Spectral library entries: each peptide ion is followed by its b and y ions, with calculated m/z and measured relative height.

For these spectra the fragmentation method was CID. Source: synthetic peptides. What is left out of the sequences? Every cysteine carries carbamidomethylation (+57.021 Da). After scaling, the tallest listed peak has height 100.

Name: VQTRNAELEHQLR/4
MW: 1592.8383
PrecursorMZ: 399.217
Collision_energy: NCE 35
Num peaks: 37
175.119 1 y1
185.112 1 y4+++
208.634 1 y3++
228.126 6 y5+++
228.134 6 b2
243.145 1 b4++
265.821 1 y6+++
277.164 4 y4++
288.203 1 y2
300.167 1 b5++
329.182 1 b3
332.514 1 y8+++
335.685 1 b6++
341.685 1 y5++
393.535 1 b10+++
398.227 1 y6++
416.262 3 y3
422.562 2 y10+++
436.221 1 b11+++
456.244 100 y11+++
456.749 100 b8++
462.749 2 y7++
485.283 1 b4
498.267 1 y8++
498.931 50 y12+++
521.270 1 b9++
553.320 2 y4
555.289 3 y9++
589.799 1 b10++
599.326 1 b5
653.829 1 b11++
670.363 1 b6
682.363 1 y5
795.447 1 y6
912.490 1 b8
924.490 1 y7
1041.532 1 b9

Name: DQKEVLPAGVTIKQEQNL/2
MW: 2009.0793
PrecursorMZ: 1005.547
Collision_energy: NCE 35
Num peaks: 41
372.188 1 b3
374.203 1 y3
469.751 1 b9++
501.230 6 b4
503.246 1 y4
519.285 1 b10++
565.314 2 y10++
600.299 8 b5
626.351 2 b12++
631.305 2 y5
649.359 1 y12++
690.398 1 b13++
705.901 1 y13++
713.383 24 b6
754.428 1 b14++
755.435 1 y14++
759.400 17 y6
810.436 2 b7
818.949 2 b15++
872.484 5 y7
881.473 4 b8
882.978 7 b16++
884.004 11 y16++
940.000 43 b17++
948.033 41 y17++
973.531 20 y8
1037.563 8 b10
1072.600 2 y9
1129.621 10 y10
1138.610 3 b11
1200.658 3 y11
1251.694 7 b12
1297.711 100 y12
1379.789 4 b13
1410.795 21 y13
1507.848 2 b14
1509.864 6 y14
1636.891 4 b15
1638.906 5 y15
1764.949 1 b16
1767.001 1 y16

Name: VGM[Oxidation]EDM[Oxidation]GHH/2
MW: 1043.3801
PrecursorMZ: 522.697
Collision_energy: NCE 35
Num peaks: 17
156.077 8 y1
157.097 1 b2
249.100 1 y4++
293.136 2 y2
304.133 9 b3
350.157 10 y3
433.175 32 b4
444.652 82 y7++
473.163 100 y8++
497.193 42 y4
548.202 23 b5
612.219 28 y5
695.237 9 b6
741.262 39 y6
888.297 8 y7
889.318 27 b8
945.319 2 y8

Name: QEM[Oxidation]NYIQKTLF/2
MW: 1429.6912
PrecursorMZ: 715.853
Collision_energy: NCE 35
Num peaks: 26
258.108 2 b2
279.170 10 y2
318.689 1 y5++
375.231 1 y6++
380.218 2 y3
405.144 3 b3
456.763 1 y7++
508.313 21 y4
519.187 4 b4
526.247 7 b8++
576.771 100 b9++
587.302 2 y9++
633.313 100 b10++
636.372 16 y5
651.824 3 y10++
682.250 12 b5
749.456 13 y6
795.334 18 b6
912.519 3 y7
923.393 25 b7
1026.562 3 y8
1051.488 9 b8
1152.535 12 b9
1173.597 4 y9
1265.620 2 b10
1302.640 1 y10

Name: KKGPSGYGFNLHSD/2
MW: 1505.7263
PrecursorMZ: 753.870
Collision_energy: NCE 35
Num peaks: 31
221.077 1 y2
257.197 5 b2
314.219 1 b3
358.136 15 y3
359.698 1 b7++
388.208 1 b8++
411.271 1 b4
471.220 3 y4
498.303 3 b5
505.222 1 y9++
555.325 3 b6
575.306 2 b11++
585.263 5 y5
597.265 1 y11++
643.836 100 b12++
687.352 67 b13++
689.823 48 y13++
718.388 13 b7
732.331 3 y6
775.410 1 b8
789.353 10 y7
922.478 8 b9
952.416 3 y8
1009.437 5 y9
1036.521 9 b10
1096.469 2 y10
1149.605 36 b11
1193.522 6 y11
1250.544 33 y12
1286.664 1 b12
1378.639 2 y13

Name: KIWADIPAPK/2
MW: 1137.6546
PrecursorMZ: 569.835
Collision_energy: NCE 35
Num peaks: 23
242.186 9 b2
244.166 15 y2
263.173 1 y5++
315.203 2 y3
356.205 1 y7++
364.211 1 b6++
412.255 21 y4
428.266 5 b3
448.255 1 b8++
449.245 2 y8++
496.782 1 b9++
499.303 6 b4
505.787 5 y9++
525.340 50 y5
614.330 31 b5
640.366 15 y6
711.404 27 y7
727.414 14 b6
824.466 1 b7
895.504 23 b8
897.483 100 y8
992.556 1 b9
1010.567 45 y9

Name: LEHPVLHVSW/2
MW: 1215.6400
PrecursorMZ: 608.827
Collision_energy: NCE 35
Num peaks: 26
205.097 17 y1
243.134 5 b2
292.129 31 y2
321.174 1 y5++
345.203 2 b6++
370.708 1 y6++
380.193 35 b3
391.198 7 y3
413.732 26 b7++
419.235 5 y7++
463.266 28 b8++
477.246 6 b4
487.764 69 y8++
506.782 100 b9++
528.257 12 y4
552.285 10 y9++
576.314 15 b5
641.341 4 y5
689.398 11 b6
740.409 3 y6
826.457 25 b7
837.462 51 y7
925.525 33 b8
974.521 8 y8
1012.557 17 b9
1103.563 1 y9